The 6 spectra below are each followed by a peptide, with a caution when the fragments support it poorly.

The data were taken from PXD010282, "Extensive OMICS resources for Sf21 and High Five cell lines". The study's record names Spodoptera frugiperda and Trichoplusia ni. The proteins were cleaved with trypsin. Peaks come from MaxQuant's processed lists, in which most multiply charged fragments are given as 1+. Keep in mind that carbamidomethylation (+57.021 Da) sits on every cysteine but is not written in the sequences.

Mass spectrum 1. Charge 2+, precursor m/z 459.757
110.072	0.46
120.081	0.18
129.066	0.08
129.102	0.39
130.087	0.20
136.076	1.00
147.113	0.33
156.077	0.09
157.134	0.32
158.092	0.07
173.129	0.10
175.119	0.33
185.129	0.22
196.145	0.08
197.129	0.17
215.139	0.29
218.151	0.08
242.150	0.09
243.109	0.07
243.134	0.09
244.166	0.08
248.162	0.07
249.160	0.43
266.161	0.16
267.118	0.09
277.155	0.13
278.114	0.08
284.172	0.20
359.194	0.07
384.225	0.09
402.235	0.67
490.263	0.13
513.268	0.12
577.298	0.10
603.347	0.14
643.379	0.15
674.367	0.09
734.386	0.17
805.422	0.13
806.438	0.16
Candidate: IAMLNQTK 0.98
Monoisotopic mass: 917.5004 Da; Share of listed intensity explained: 28%; Bond coverage: 6 of 7; Order not shown by the fragments: N5-Q6
Matched peaks:
129.102: y1-18
147.113: y1
157.134: a2
185.129: b2
130.087: y1-17
734.386: y6
603.347: y5
490.263: y4
805.422: y7
359.194: y3-17
248.162: y2

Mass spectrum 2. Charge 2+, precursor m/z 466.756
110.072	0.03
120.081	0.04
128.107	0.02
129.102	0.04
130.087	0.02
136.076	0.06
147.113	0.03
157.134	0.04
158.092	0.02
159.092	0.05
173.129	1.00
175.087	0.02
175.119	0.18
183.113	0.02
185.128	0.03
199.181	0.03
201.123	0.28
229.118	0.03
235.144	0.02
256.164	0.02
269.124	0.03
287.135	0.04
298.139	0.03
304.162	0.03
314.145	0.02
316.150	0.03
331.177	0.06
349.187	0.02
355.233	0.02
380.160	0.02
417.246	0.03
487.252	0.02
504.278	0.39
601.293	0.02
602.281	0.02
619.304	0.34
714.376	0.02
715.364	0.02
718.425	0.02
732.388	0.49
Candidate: SLLDSLER 0.98
Monoisotopic mass: 931.4975 Da; Share of listed intensity explained: 82%; Bond coverage: 6 of 7; Order not shown by the fragments: S1-L2
Matched peaks:
173.129: a2
732.388: y6
504.278: y4
619.304: y5
201.123: b2
175.119: y1
287.135: y2-17
316.150: int LDS
417.246: y3
229.118: int LD
304.162: y2
298.139: int LDS-18
601.293: y5-18
158.092: y1-17
602.281: y5-17
715.364: y6-17
183.113: b2-18
487.252: y4-17
714.376: y6-18

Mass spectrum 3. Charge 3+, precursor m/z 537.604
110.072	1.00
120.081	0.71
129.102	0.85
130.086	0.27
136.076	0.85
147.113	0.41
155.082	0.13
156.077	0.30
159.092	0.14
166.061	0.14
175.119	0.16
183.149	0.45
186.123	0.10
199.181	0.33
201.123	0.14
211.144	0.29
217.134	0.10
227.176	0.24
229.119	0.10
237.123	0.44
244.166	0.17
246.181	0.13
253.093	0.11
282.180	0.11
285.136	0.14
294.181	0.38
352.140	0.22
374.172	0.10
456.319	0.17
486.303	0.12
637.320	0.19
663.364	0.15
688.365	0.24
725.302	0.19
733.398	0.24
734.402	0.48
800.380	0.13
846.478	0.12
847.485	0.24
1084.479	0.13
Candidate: unknown

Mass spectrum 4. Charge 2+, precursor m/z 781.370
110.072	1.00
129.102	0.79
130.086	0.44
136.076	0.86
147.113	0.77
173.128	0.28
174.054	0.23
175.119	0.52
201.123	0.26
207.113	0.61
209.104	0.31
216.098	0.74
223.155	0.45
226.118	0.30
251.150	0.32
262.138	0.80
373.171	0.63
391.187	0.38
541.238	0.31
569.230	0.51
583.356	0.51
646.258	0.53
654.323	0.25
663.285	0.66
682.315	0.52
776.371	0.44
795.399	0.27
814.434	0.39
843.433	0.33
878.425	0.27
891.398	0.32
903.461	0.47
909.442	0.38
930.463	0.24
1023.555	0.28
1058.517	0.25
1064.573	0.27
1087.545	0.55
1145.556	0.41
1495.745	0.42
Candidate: unidentified

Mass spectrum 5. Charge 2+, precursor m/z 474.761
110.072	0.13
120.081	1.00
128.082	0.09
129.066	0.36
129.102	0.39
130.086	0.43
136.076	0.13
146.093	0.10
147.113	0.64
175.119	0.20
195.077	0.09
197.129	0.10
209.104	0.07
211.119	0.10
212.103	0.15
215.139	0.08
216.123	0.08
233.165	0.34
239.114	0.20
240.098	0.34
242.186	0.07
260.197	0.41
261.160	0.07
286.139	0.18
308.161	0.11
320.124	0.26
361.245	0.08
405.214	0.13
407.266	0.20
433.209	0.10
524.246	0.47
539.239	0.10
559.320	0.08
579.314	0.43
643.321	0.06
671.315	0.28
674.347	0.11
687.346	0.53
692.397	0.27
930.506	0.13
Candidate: QQLGDFLK 0.95
Monoisotopic mass: 947.5076 Da; Share of listed intensity explained: 67%; Bond coverage: 5 of 7; Source protein: Titin isoform X2 (LOC118276710, A0A9R0DY14); Order not shown by the fragments: G4-D5
Matched peaks:
120.081: F immonium
147.113: y1
524.246: b5-18
579.314: y5
130.086: y1-17
260.197: y2
129.102: y1-18
240.098: b2-17
233.165: int FL-28
671.315: b6-18
692.397: y6
320.124: int GDF
407.266: y3
239.114: b2-18
286.139: int LGD
433.209: int LGDF
242.186: y2-18
261.160: int FL

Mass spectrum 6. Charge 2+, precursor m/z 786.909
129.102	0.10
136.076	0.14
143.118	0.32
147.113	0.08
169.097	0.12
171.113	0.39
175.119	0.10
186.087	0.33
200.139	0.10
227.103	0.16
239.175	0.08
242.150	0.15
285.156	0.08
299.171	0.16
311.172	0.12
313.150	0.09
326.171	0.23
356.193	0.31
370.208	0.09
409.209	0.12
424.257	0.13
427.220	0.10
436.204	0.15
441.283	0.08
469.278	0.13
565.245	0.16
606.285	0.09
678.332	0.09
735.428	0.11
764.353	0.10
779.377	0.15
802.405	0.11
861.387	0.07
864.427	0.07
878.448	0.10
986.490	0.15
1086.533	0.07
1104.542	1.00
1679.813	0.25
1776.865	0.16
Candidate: no peptide assigned